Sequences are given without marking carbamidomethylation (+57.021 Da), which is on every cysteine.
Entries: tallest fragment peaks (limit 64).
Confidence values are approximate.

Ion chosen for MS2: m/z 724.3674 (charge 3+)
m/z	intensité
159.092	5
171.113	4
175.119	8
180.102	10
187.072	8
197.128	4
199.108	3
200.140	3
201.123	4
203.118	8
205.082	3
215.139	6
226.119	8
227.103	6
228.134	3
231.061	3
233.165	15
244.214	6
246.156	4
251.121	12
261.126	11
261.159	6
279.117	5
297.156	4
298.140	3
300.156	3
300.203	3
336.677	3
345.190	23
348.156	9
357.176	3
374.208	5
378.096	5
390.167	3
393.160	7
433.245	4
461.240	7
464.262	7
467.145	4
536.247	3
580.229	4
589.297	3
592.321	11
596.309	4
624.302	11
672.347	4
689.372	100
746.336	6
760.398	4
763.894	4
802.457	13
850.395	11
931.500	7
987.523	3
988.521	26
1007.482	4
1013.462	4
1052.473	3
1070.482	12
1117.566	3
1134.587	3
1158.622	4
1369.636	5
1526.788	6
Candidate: SPYIYPEYGLGELPQAFAR
Est. probability: 99%
Mods: none
Molecular formula: C103H147N23O29
Calculated mass: 2170.0735 Da
Mass error: +3.2 ppm
Bonds covered: 14 of 18
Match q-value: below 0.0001
Precursor neutral mass: 2170.080 Da
Residues whose order the peaks leave open: S1-Y3, P6-E7, A16-F17
Matched peaks:
- 171.113: int GL
- 175.119: y1
- 187.072: int GE
- 199.108: int PE-CO
- 226.119: int PQ
- 227.103: int PE
- 228.134: int GLG
- 246.156: y2
- 261.126: int PY
- 297.156: int PQA
- 300.156: int LGE
- 336.677: y6-NH3++
- 345.190: y6++
- 348.156: b3
- 357.176: int GLGE
- 374.208: int PYI
- 390.167: int YPE
- 433.245: a4
- 461.240: b4
- 464.262: y4
- 592.321: y5
- 596.309: a5
- 624.302: b5
- 672.347: y6-NH3
- 689.372: y6
- 802.457: y7
- 850.395: b7
- 931.500: y8
- 988.521: y9
- 1013.462: b8
- 1052.473: b9-H2O
- 1070.482: b9
- 1158.622: y11
- 1369.636: b12

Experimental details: The sample was taken from Entamoeba histolytica HM-1:IMSS. Conditions of this sample: strain: HM-1:IMSS; material: trophozoites; genotype: HA-EhRacM overexpression; treatment: DSP crosslinking; medium: BIS medium; extract: anti-HA co-immunoprecipitation eluate. For digestion, trypsin was used. Measured on Orbitrap Fusion Lumos.